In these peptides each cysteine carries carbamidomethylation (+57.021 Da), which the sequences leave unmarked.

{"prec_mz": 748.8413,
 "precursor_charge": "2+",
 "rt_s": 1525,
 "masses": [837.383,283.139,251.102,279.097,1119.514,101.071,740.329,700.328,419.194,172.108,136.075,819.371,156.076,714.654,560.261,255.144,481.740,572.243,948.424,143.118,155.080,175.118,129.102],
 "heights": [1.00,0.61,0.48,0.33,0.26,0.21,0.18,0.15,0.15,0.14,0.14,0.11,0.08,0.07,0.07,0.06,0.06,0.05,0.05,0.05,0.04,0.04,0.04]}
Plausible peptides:
  DYVPGQPPASQNSH | 90%
Molecular formula: C64H93N19O23; Theoretical neutral mass: 1495.6692 Da; Matched intensity: 85%; Backbone bonds with an ion: 6 of 13; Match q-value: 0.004; Protein match: Bifunctional glutamate/proline--tRNA ligase (Eprs1, Q8CGC7); Precursor neutral mass: 1495.668 Da; Residues whose order the peaks leave open: D1-Y2, P4-Q6, P8-A9, S10-S13
Fragment annotation: imm Q = 101.071; imm Y = 136.075; int PG = 155.080; y1 = 156.076; a2 = 251.102; b2 = 279.097; int PGQ = 283.139; y8++ = 419.194; y11++ = 560.261; y5 = 572.243; y7 = 740.329; y8-H2O = 819.371; y8 = 837.383; y11 = 1119.514

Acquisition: Origin (species): Mus musculus. Experimental condition: material: intestinal crypt protein extract; treatment: circDmbt1 RNA probe pull-down; extract: biotin RNA probe pull-down eluate. The enzyme used for digestion was trypsin. Precursors were fragmented using HCD; instrument: Q Exactive.